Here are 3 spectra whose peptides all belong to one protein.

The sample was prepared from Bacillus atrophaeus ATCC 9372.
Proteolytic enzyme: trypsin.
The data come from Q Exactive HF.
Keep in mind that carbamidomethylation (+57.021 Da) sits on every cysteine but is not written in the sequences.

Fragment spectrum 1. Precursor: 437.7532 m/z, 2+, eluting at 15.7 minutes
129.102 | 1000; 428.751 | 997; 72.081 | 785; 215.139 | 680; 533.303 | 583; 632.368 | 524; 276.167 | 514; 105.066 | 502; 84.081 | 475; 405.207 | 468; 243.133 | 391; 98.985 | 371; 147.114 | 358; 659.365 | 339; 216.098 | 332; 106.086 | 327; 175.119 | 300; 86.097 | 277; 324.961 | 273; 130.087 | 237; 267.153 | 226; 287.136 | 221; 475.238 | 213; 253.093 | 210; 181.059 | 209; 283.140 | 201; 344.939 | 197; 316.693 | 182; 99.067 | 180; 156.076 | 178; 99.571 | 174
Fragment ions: 428.75 p-H2O++ | 72.08 V immonium | 215.14 a2 | 533.30 y4 | 632.37 y5 | 276.17 y2 | 84.08 K-NH3 immonium | 405.21 y3 | 243.13 b2 | 175.12 y1 | 86.10 L/I immonium | 267.15 y4++ | 316.69 y5++
Top hit: ELVKETR (99%)

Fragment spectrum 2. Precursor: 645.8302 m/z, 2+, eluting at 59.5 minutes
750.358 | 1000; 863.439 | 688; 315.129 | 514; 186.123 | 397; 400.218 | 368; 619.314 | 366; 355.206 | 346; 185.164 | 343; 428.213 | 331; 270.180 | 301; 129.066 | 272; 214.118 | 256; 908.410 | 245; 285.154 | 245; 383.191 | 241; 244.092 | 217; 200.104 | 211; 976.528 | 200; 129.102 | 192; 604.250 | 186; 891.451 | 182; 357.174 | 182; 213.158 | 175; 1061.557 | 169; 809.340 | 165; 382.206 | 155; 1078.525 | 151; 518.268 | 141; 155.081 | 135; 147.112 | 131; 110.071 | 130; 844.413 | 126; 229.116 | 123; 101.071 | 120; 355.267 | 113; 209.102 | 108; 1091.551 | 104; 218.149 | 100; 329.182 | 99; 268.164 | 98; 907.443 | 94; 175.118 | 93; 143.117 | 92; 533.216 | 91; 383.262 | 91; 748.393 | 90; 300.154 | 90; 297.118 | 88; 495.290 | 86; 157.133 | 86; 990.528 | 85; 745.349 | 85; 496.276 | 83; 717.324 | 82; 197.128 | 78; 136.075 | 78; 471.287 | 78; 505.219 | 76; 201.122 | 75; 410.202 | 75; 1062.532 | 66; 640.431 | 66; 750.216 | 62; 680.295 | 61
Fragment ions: 750.36 y6 | 863.44 y7 | 315.13 b4 | 400.22 a5 | 619.31 y5 | 355.21 y3 | 428.21 b5 | 129.07 b2 | 244.09 int(GAD) | 200.10 b3 | 976.53 y8 | 129.10 y1-H2O | 357.17 int(GADL) | 518.27 y4 | 147.11 y1 | 110.07 H immonium | 229.12 int(DL) | 101.07 a2 | 209.10 int(HA) | 1091.55 y9 | 218.15 y2 | 533.22 int(MTYH) | 300.15 int(ADL) | 297.12 b4-H2O | 136.08 Y immonium | 201.12 y2-NH3 | 410.20 b5-H2O
Top hit: AGADLIMTYHAK (99%)

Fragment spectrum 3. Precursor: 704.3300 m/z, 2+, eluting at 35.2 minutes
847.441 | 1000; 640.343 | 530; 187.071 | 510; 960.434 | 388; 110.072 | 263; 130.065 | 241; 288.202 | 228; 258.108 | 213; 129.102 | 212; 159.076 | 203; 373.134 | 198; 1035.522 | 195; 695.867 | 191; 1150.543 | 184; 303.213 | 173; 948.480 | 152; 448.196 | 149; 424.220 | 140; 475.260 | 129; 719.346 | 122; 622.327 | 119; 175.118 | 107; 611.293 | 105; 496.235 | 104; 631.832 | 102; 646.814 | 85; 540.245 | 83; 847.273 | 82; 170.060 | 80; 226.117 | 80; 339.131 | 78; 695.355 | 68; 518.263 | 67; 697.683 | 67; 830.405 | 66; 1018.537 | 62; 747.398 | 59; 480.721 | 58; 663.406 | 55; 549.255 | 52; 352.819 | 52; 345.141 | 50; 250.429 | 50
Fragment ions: 847.44 y7 | 187.07 b2 | 258.11 b3 | 129.10 y1-H2O | 159.08 a2 | 373.13 b4 | 1035.52 y9 | 1150.54 y10 | 303.21 y2 | 948.48 y8 | 424.22 y7++ | 475.26 y4 | 622.33 y5 | 611.29 y11++ | 646.81 y12++ | 226.12 int(PQ) | 518.26 y9++ | 830.41 y7-NH3 | 345.14 a4
Top hit: DAADSTPQFGDRK (99%)

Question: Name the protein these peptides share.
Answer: Delta-aminolevulinic acid dehydratase (BATR1942_11835, A0ABN3ZBG2).

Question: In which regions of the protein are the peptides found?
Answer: ELVKETR (19-25), DAADSTPQFGDRK (206-218), AGADLIMTYHAK (305-316).

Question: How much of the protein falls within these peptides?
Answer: Covered: 32 of 324 residues = 10%.